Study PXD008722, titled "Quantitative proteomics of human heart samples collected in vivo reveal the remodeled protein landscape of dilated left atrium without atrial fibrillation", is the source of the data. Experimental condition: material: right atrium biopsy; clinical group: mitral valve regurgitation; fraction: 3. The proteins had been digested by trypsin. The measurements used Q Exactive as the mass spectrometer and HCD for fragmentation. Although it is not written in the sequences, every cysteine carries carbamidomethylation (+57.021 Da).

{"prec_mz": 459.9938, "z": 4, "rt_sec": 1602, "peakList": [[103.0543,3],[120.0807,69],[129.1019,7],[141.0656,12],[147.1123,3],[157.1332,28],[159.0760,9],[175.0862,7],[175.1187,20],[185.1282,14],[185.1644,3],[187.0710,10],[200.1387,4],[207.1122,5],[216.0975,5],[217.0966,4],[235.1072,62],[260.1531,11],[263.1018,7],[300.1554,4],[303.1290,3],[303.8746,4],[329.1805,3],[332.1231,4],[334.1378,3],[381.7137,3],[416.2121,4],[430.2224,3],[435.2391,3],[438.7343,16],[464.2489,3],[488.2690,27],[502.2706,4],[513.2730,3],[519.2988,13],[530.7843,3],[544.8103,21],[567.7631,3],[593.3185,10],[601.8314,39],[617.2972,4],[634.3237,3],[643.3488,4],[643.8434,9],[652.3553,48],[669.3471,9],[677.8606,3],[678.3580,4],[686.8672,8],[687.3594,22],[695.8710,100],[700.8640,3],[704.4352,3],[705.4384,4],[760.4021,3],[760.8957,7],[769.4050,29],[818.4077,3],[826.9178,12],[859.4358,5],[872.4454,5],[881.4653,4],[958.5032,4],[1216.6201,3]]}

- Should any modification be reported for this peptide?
  None.

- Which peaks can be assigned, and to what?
  y1 +R 175.1187
y4 +STR 519.2988
y4^2 260.1531
y5 +D 634.3237
y6^2 +K 381.7137
y7^2 +N 438.7343
y8^2 +V 488.2690
y9^2 +L 544.8103
y10^2 +N 601.8314
y11^2 +T 652.3553
y11^3 435.2391
y12^2 +S 695.8710
y12^3 464.2489
y13^2 +F 769.4050
y13^3 513.2730
y14^2 +D 826.9178
b2 +IA 185.1282
b3 +D 300.1554
y4-17 502.2706
y7-17 859.4358
y7-17^2 430.2224
y8-17 958.5032
y11-18^2 643.3488
y11-17^2 643.8434
y12-18^2 686.8672
y12-17^2 687.3594
y13-18^2 760.4021
y13-17^2 760.8957
y14-17^2 818.4077
b6-18 617.2972
b11-18^2 593.3185
a2 157.1332
int(AD-28) 159.0760
int(AD) 187.0710
int(FS-28) 207.1122
int(TN) 216.0975
int(FS-18) 217.0966
int(FS) 235.1072
int(DF) 263.1018
int(STN) 303.1290
int(TNL) 329.1805
int(ADF) 334.1378
int(STNL) 416.2121
immonium F 120.0807

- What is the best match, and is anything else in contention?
  IADFSTNLVNKDSTRR
Estimated probability: 99%
Close rivals: -

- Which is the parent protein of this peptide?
  Titin (TTN, Q8WZ42), residues 22439 to 22454.

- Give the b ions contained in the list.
  b2 and b3.